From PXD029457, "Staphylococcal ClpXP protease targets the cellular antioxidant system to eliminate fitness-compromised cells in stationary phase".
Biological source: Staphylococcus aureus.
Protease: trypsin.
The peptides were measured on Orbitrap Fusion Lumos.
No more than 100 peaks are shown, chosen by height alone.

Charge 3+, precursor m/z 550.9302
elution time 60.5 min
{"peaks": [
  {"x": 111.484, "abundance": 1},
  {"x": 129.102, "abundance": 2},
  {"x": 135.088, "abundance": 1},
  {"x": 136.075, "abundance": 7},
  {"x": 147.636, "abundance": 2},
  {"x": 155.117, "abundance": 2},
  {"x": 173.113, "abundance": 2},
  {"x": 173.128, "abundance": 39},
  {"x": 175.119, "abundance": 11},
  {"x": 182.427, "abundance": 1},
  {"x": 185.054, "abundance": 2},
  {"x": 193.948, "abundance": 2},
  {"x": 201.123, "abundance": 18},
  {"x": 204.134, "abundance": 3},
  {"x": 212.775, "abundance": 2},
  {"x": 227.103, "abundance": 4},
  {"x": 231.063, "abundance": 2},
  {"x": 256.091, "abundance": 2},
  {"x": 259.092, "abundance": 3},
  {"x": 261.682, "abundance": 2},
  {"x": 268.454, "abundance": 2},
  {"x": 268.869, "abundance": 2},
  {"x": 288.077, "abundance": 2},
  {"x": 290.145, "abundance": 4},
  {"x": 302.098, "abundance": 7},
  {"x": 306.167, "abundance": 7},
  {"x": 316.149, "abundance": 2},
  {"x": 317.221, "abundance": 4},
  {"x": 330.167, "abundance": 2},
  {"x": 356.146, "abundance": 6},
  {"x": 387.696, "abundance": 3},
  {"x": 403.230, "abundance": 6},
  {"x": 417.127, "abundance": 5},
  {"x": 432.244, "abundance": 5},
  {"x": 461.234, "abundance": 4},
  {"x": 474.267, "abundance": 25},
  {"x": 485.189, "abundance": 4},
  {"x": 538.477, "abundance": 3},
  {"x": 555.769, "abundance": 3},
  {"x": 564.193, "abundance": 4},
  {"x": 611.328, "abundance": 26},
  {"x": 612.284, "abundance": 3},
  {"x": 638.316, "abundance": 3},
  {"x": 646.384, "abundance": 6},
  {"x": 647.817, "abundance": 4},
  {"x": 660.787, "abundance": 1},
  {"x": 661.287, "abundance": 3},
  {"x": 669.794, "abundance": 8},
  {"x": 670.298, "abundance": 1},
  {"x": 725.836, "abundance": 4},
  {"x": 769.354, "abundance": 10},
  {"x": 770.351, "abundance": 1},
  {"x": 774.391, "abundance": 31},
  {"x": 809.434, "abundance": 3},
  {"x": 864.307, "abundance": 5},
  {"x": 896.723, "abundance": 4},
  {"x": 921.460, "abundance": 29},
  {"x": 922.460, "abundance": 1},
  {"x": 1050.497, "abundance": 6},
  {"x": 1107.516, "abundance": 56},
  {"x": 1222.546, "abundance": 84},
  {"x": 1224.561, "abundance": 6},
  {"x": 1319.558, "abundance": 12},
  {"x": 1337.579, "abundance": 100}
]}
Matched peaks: y(2) +GK (204.13), y(3) +I (317.22), y(4) +D (432.24), y(6) +TI (646.38), y(7) +Y (809.43), b(2) +EE (259.09), y(1)-H2O (129.10), y(8)-NH3 (921.46), y(8)-NH3^2+ (461.23), y(9)-NH3 (1050.50), y(11)-H2O^2+ (638.32), a(3) (330.17), imm. Y (136.08), y(8)-NH3 13C (922.46)
Best candidate: EEVPEEEYTIDIGK (highly likely)
Modified residues: none; Chemical formula: C72H111N15O29; Precursor mass error: +0.9 ppm; Intensity explained: 13%; Bond coverage: 6 of 13; Measured neutral mass: 1649.769 Da